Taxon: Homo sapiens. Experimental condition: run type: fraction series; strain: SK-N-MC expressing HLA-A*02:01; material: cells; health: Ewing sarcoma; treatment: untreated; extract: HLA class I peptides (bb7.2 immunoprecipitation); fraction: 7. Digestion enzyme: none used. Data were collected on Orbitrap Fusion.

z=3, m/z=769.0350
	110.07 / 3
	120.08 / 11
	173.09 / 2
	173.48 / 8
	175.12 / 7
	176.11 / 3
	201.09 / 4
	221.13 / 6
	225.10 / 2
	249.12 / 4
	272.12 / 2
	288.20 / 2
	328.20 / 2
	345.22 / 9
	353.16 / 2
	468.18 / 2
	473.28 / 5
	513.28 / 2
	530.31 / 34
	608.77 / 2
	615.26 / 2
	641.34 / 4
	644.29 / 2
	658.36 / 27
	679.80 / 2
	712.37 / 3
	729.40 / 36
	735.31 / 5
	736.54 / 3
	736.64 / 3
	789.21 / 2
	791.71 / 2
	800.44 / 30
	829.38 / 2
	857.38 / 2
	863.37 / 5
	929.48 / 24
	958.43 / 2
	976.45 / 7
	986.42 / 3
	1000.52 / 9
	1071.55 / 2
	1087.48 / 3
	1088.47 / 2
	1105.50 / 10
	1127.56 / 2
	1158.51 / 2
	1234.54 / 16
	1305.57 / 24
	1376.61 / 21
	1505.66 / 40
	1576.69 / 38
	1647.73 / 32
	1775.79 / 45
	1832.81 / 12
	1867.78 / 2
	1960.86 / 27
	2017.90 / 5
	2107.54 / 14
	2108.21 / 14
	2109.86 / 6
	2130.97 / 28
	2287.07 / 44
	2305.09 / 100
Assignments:
ion	m/z
y(1)	175.12
y(2)	288.20
y(3)	345.22
y(4)	473.28
y(5)	530.31
y(6)	658.36
y(7)	729.40
y(8)	800.44
y(9)	929.48
y(10)	1000.52
y(11)	1071.55
b(2)	249.12
b(6)	735.31
b(7)	863.37
b(8)	976.45
b(9)	1105.50
b(10)	1234.54
b(11)	1305.57
b(12)	1376.61
b(13)	1505.66
b(14)	1576.69
b(15)	1647.73
b(16)	1775.79
b(17)	1832.81
b(18)	1960.86
b(19)	2017.90
b(20)	2130.97
y(3)-NH3	328.20
y(5)-NH3	513.28
y(6)-NH3	641.34
y(7)-NH3	712.37
b(9)-H2O	1087.48
b(9)-NH3	1088.47
b(10)-H2O++	608.77
b(11)-H2O++	644.29
b(12)-H2O++	679.80
a(2)	221.13
parent	2305.09
EA-CO internal	173.09
EA internal	201.09
SH internal	225.10
EAA internal	272.12
SHQ internal	353.16
DSHQ internal	468.18
H immonium	110.07
F immonium	120.08
Best candidate: FTFDSHQLEEAAEAAQGQGLR (confident)
Modifications: none; Molecular formula: C99H149N29O35; Error: +2.6 ppm; Backbone bonds with an ion: 16 of 20; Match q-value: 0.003; Source protein: Equilibrative nucleoside transporter 4 (SLC29A4, Q7RTT9); Location: 26-46; Measured neutral mass: 2304.083 Da